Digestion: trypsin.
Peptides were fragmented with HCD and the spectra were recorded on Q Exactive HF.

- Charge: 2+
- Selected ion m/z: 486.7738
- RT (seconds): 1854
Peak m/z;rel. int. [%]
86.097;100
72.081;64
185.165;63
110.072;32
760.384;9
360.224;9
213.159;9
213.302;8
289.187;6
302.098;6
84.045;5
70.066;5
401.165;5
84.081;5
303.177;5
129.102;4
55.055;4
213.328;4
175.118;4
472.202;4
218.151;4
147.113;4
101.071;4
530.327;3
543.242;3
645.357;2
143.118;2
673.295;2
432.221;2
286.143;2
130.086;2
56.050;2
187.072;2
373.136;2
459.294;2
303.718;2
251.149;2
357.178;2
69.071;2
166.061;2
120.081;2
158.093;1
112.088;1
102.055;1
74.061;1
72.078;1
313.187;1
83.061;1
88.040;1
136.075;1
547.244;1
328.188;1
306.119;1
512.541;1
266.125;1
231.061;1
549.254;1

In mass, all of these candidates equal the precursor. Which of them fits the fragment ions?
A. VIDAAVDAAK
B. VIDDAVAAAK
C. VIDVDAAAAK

Result: B, VIDDAVAAAK.

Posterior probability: 0.99
Fragment annotation: 147.113: y1, 218.151: y2, 289.187: y3, 360.224: y4, 459.294: y5, 530.327: y6, 645.357: y7, 760.384: y8, 213.159: b2, 328.188: b3, 129.102: y1-H2O, 130.086: y1-NH3, 185.165: a2, 187.072: int(DA), 231.061: int(DD), 302.098: int(DDA), 313.187: int(AVAA), 357.178: int(DAVA), 401.165: int(DDAV), 72.081: imm. V, 84.081: imm. K-NH3, 86.097: imm. L/I, 88.040: imm. D